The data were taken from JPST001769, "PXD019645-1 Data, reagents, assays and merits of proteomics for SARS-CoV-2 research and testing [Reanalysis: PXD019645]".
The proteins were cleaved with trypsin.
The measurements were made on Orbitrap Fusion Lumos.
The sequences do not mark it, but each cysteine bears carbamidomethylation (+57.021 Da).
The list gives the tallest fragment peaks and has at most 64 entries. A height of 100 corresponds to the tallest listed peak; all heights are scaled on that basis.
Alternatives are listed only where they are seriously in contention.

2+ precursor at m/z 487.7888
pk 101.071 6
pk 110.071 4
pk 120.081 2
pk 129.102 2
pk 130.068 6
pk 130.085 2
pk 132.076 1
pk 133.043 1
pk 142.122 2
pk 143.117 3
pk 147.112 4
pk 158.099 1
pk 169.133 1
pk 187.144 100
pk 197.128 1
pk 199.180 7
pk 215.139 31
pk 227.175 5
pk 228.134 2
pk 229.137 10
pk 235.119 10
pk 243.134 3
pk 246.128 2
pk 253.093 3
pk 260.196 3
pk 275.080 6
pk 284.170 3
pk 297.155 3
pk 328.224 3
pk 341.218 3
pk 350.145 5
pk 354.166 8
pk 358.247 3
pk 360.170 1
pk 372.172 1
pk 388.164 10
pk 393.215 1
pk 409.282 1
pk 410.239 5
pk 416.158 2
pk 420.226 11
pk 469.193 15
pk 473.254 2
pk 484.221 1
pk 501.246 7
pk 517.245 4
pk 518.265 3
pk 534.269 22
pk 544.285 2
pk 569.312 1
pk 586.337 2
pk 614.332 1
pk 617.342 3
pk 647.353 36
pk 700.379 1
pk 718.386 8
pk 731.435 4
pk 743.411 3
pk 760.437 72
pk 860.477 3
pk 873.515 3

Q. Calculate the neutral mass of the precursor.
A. A neutral mass of 973.563 Da follows from (m/z − 1.00728) × 2.

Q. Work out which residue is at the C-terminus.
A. Lysine (K)

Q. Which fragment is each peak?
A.
129.102,y(1)-H2O
130.085,y(1)-NH3
133.043,Imm-C(cam)
147.112,y(1)
187.144,a(2)
197.128,b(2)-H2O
199.180,int(LL-CO)
215.139,b(2)
227.175,int(LL)
228.134,int(LN)
260.196,y(2)
275.080,int(NC)
328.224,b(3)
341.218,int(LLN)
388.164,int(LNC)
420.226,y(3)
501.246,int(LLNC)
517.245,y(4)-NH3
534.269,y(4)
647.353,y(5)
743.411,y(6)-NH3
760.437,y(6)
873.515,y(7)

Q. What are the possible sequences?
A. TLLLNCLK, secure, 99%

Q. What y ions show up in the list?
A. y1, y2, y3, y4, y5, y6 and y7.

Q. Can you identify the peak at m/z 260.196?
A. The m/z 260.196 peak is y(2), meaning the last 2 residues (LK), charge 1+.

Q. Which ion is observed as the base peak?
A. The ion at m/z 187.144 is a(2), corresponding to the first 2 residues (TL), charge 1+, minus CO.

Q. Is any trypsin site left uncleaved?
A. Count: 0.